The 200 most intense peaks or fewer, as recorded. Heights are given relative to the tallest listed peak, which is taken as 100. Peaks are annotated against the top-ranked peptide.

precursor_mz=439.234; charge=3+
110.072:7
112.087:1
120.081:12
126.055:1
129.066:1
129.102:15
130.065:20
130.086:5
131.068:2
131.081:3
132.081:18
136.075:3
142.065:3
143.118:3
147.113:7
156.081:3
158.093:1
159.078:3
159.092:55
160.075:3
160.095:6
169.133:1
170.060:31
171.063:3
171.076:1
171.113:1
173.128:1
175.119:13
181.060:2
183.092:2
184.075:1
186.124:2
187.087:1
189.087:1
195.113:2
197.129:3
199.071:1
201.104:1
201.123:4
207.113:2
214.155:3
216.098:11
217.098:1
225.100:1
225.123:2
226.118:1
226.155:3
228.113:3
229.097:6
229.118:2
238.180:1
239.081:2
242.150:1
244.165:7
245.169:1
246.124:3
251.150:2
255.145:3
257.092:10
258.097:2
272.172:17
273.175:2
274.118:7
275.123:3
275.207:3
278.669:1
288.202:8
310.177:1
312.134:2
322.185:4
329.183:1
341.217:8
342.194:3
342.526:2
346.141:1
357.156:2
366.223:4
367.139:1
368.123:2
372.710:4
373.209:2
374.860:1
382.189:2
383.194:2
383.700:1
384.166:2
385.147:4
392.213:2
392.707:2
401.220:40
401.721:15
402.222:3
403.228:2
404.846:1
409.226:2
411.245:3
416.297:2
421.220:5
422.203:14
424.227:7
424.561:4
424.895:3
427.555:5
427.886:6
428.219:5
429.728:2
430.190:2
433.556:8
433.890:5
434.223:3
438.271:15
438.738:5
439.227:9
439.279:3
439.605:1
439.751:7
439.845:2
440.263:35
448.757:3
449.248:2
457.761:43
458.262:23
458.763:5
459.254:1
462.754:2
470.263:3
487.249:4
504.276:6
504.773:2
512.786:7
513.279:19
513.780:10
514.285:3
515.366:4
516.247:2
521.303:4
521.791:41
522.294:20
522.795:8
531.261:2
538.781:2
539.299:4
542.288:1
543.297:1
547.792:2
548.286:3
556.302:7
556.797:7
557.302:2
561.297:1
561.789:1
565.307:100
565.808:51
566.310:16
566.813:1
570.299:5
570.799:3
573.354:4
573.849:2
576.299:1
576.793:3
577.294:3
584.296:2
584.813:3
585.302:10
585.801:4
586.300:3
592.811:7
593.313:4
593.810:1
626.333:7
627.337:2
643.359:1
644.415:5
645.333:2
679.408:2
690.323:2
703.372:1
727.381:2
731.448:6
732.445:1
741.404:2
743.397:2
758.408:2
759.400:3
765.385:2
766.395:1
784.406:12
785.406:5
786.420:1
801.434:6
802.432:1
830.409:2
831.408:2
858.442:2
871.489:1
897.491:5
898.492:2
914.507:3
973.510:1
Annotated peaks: 112.087 = Imm-R-NH3, 131.081 = int GT-CO, 143.118 = int LG-CO, 158.093 = y(1)-NH3, 159.078 = int GT, 159.092 = Imm-W, 160.095 = Imm-W iso1, 171.076 = int TS-H2O, 171.113 = int LG, 175.119 = y(1), 189.087 = int TS, 214.155 = int QL-CO, 216.098 = int SQ, 242.150 = int QL, 246.124 = a(2), 255.145 = y(2)-NH3, 272.172 = y(2), 273.175 = y(2) iso1, 274.118 = b(2), 275.123 = b(2) iso1, 278.669 = y(4)²⁺, 322.185 = y(5)²⁺, 329.183 = int SQL, 372.710 = y(6)²⁺, 373.209 = y(6)²⁺ iso1, 384.166 = b(3)-H2O, 385.147 = b(3)-NH3, 392.213 = y(7)-H2O²⁺, 392.707 = y(7)-NH3²⁺, 401.220 = y(7)²⁺, 401.721 = y(7)²⁺ iso1, 402.222 = y(7)²⁺ iso2, 411.245 = y(3)-NH3, 433.556 = precursor-NH3³⁺, 433.890 = precursor-NH3³⁺ iso1, 434.223 = precursor-NH3³⁺ iso2, 448.757 = y(8)-H2O²⁺, 449.248 = y(8)-NH3²⁺, 457.761 = y(8)²⁺, 458.262 = y(8)²⁺ iso1, 458.763 = y(8)²⁺ iso2, 512.786 = y(9)-H2O²⁺, 513.279 = y(9)-NH3²⁺, 513.780 = y(9)-NH3²⁺ iso1, 514.285 = y(9)-NH3²⁺ iso2, 521.791 = y(9)²⁺, 522.294 = y(9)²⁺ iso1, 522.795 = y(9)²⁺ iso2, 539.299 = y(4)-NH3, 556.302 = y(10)-H2O²⁺, 565.307 = y(10)²⁺, 565.808 = y(10)²⁺ iso1, 566.310 = y(10)²⁺ iso2, 566.813 = y(10)²⁺ iso3, 626.333 = y(5)-NH3, 627.337 = y(5)-NH3 iso1, 643.359 = y(5), 727.381 = y(6)-NH3, 784.406 = y(7)-NH3, 785.406 = y(7)-NH3 iso1, 801.434 = y(7), 802.432 = y(7) iso1, 897.491 = y(8)-NH3, 898.492 = y(8)-NH3 iso1
Call: WSQLGTSQRPR - 99%
Mods: none
Monoisotopic mass: 1314.6793 Da
Explained intensity: 55%
Organism: Homo sapiens

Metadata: Organism: Homo sapiens. Proteins were digested with trypsin. Ions fragmented via HCD.